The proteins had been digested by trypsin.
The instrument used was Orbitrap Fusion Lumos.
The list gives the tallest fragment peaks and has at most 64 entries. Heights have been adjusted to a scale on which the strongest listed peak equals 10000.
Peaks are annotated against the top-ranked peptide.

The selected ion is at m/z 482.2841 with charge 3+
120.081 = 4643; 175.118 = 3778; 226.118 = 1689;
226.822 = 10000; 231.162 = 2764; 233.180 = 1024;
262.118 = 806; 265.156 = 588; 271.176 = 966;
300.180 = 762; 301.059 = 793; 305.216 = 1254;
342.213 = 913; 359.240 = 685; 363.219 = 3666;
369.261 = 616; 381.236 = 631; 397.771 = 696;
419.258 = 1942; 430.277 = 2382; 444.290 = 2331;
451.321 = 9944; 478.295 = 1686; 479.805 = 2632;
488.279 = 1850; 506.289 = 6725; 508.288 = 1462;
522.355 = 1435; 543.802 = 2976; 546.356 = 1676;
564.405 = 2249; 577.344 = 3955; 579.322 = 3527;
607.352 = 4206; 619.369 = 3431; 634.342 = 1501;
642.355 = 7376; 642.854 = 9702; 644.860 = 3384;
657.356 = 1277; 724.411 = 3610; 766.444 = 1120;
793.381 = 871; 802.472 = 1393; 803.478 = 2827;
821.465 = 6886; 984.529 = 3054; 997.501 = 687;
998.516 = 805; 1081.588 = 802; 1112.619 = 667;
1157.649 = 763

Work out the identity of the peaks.
821.465 y7; 120.081 immonium F; 607.352 b2-NH3; 577.344 y5; 175.118 y1; 724.411 y6; 579.322 b7++; 984.529 y8; 543.802 b6++; 231.162 b1++; 430.277 y4; 508.288 b5++; 305.216 intact tag; 271.176 y2-NH3; 342.213 y3-NH3; 1157.649 b7; 359.240 y3

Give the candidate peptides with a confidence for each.
1. [+304.2071]-RYPFFAALR (99%)

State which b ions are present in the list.
b1, b5, b6 and b7.

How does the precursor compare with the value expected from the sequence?
With a calculated m/z of 482.2843, the error comes to -0.5 ppm.

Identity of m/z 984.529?
m/z 984.529 = y8; the last 8 residues (YPFFAALR), charge 1+.

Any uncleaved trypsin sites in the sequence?
Yes; the enzyme missed 1, after R1.